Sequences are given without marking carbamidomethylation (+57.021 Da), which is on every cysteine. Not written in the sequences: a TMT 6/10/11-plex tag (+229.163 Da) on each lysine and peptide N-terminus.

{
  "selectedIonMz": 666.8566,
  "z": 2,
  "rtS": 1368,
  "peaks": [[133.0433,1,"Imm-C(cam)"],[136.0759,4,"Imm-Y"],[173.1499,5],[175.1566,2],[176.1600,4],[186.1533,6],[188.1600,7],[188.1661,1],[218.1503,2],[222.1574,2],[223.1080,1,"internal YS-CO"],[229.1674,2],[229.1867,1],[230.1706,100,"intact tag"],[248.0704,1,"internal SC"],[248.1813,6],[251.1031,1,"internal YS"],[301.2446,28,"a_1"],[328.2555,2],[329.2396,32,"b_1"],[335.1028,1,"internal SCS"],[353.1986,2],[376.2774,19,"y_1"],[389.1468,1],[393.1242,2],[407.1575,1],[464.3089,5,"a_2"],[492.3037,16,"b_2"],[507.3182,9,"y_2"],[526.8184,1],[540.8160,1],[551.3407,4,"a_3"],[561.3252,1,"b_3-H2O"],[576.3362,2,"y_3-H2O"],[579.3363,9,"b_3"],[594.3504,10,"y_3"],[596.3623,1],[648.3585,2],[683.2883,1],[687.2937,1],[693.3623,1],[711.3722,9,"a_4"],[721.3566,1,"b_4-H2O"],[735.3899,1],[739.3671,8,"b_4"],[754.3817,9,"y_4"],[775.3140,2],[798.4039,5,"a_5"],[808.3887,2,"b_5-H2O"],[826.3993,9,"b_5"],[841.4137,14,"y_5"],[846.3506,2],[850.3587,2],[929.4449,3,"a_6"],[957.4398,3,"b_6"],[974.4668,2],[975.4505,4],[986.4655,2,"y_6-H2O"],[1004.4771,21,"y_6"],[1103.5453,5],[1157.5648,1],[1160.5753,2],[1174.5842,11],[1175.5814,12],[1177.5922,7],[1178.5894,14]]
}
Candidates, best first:
- VYSCSMK | secure
Modifications: only the fixed ones
Molecular formula: C52[13C]8H99N11[15N]2O16S2
Monoisotopic mass: 1331.6983 Da
Precursor error: +0.2 ppm
Intensity explained: 73%
Backbone bonds with an ion: 6 of 6
Source protein: Leucine-rich PPR motif-containing protein, mitochondrial (Lrpprc, Q5SGE0)
Protein's organism: Rattus norvegicus

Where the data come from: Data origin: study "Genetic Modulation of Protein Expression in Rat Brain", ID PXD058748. Sample species: Rattus norvegicus. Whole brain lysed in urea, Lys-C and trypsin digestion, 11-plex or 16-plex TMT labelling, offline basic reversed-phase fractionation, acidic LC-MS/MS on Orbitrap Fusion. Proteins were proteolysed with trypsin. Instrument: Orbitrap Fusion; fragmentation: HCD.